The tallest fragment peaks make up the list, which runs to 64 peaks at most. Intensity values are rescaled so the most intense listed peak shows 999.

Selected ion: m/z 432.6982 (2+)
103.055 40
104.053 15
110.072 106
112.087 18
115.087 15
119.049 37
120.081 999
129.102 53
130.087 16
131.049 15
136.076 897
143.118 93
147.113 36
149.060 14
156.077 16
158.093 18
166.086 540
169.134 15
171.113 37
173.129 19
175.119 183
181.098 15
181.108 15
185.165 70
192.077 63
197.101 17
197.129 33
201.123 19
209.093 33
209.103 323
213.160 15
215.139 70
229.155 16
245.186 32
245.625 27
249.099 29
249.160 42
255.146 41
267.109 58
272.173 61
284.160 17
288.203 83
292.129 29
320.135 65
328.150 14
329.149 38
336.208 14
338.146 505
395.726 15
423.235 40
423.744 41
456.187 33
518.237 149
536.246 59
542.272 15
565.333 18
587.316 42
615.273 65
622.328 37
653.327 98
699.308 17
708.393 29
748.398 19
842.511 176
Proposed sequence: AHEPTYF [75%]
Peaks accounted for:
H immonium 110.072
F immonium 120.081
Y immonium 136.076
y1 166.086
a2 181.108
b2 209.103
internal HE-H2O 249.099
internal HE 267.109
b3-H2O 320.135
internal EPT 328.150
y2 329.149
b3 338.146
b5-H2O 518.237
b5 536.246
b6 699.308

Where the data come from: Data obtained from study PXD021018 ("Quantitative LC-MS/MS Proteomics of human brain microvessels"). The sample under study is from Homo sapiens. Conditions of this sample: material: brain microvessels; extract: tryptic peptides (FASP). Proteins were proteolysed with trypsin. Instrument: Q Exactive HF; fragmentation: HCD.